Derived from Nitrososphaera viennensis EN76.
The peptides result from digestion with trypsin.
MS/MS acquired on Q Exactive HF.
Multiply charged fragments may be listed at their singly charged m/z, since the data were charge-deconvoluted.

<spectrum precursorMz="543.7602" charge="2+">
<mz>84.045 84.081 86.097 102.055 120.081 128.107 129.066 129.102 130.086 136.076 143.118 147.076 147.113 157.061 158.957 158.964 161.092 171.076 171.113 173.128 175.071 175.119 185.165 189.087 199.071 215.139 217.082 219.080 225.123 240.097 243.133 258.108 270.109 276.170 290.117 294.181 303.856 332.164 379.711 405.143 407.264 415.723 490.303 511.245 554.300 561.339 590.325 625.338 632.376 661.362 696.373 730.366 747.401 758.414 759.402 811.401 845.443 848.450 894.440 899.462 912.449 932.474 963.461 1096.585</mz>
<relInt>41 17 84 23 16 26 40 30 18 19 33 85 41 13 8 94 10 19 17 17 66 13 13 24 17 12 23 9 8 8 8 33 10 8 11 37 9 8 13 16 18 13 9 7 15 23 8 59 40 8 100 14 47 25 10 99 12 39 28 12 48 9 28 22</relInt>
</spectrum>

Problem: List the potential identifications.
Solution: SSTDAAM[Oxidation]IFK (near certain)

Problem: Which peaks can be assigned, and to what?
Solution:
147.113,y1
294.181,y2
407.264,y3
554.300,y4
625.338,y5
696.373,y6
811.401,y7
912.449,y8
175.071,b2
129.102,y1-H2O
130.086,y1-NH3
276.170,y2-H2O
490.303,y4-CH4SO
561.339,y5-CH4SO
632.376,y6-CH4SO
747.401,y7-CH4SO
848.450,y8-CH4SO
894.440,y8-H2O
157.061,b2-H2O
258.108,b3-H2O
147.076,a2
161.092,int(ST-CO)
171.076,int(ST-H2O)
189.087,int(ST)
199.071,int(TD-H2O)
217.082,int(TD)
219.080,int(AM[Oxidation])
290.117,int(AAM[Oxidation])
332.164,int(AM[Oxidation]I)
405.143,int(DAAM[Oxidation])
84.081,Imm-K-NH3
86.097,Imm-L/I
120.081,Imm-F

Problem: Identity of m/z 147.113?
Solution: That's y1 at m/z 147.113, in other words the last residue (K), charge 1+.

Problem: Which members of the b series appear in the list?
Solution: b2.

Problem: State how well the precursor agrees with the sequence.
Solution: The calculated m/z is 543.7604, so the error is -0.4 ppm.

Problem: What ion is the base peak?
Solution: The identity of the m/z 696.373 peak is y6: the last 6 residues (AAMIFK), charge 1+.